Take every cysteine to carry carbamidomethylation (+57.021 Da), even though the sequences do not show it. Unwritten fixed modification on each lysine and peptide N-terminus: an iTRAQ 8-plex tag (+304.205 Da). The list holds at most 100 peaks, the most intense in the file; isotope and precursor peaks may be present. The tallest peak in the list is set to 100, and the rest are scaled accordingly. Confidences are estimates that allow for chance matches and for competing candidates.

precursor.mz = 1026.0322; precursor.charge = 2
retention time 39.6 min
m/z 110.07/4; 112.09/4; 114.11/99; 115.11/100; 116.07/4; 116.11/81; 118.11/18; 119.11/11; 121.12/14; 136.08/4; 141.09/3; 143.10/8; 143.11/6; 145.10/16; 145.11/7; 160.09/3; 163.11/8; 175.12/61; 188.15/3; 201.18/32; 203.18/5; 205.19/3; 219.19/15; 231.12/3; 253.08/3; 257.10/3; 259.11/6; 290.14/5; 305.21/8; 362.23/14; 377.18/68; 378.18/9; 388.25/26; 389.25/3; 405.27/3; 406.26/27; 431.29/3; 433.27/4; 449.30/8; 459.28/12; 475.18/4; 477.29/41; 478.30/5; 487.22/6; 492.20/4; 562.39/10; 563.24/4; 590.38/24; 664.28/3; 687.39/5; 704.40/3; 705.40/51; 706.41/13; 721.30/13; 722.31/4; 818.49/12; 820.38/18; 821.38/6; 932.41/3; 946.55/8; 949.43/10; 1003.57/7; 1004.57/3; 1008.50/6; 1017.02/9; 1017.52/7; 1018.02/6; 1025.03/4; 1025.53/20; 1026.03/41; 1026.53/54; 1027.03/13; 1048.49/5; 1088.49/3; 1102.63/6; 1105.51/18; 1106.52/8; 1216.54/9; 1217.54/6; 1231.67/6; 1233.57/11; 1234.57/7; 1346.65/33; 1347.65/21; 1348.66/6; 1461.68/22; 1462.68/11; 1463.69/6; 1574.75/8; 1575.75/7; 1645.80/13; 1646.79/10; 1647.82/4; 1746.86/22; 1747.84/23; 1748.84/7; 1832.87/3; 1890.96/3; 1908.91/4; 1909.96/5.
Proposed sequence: TAIDIQGVEVGTADSDR
Probability correct: 99%
Modifications: only the fixed ones
Formula: C78[13C]7H143N24[15N]O33
Mass error: +0.6 ppm
Matched intensity: 78%
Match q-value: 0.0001
Protein: Dolichyl-diphosphooligosaccharide--protein glycosyltransferase subunit 2 (C7M84_014726, A0A3R7QH39)
Measured neutral mass: 2050.050 Da
Specificity: one end was not made by the enzyme
Order not fixed by the main ion series: none
What each peak is: 175.12 = y1; 290.14 = y2; 377.18 = y3; 492.20 = y4; 563.24 = y5; 664.28 = y6; 721.30 = y7; 820.38 = y8; 949.43 = y9; 1048.49 = y10; 1105.51 = y11; 1233.57 = y12; 1346.65 = y13; 1461.68 = y14; 1574.75 = y15; 1645.80 = y16; 406.26 = b1; 477.29 = b2; 590.38 = b3; 705.40 = b4; 818.49 = b5; 946.55 = b6; 1003.57 = b7; 1102.63 = b8; 1231.67 = b9; 475.18 = y4-NH3; 932.41 = y9-NH3; 1088.49 = y11-NH3; 1216.54 = y12-NH3; 459.28 = b2-H2O; 687.39 = b4-H2O; 449.30 = a2; 562.39 = a3; 1017.02 = prec-H2O^2; 1026.03 = prec^2; 112.09 = R-NH3 immonium; 114.11 = reporter; 115.11 = reporter; 116.11 = reporter; 118.11 = reporter; 119.11 = reporter; 121.12 = reporter; 378.18 = y3+i; 478.30 = b2+i; 706.41 = b4+i; 722.31 = y7+i; 821.38 = y8+i; 1004.57 = b7+i; 1017.52 = prec-H2O^2+i; 1018.02 = prec-H2O^2+2i; 1026.53 = prec^2+i; 1027.03 = prec^2+2i; 1106.52 = y11+i; 1217.54 = y12-NH3+i; 1234.57 = y12+i; 1347.65 = y13+i; 1348.66 = y13+2i; 1462.68 = y14+i; 1463.69 = y14+2i; 1575.75 = y15+i; 1646.79 = y16+i

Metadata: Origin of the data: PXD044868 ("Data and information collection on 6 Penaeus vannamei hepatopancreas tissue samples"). Organism(s): Penaeus vannamei. The sample: material: hepatopancreas; treatment: white spot syndrome virus infection; time: 12 h post infection. The protein sample was treated with trypsin for digestion. Data were collected on Q Exactive HF.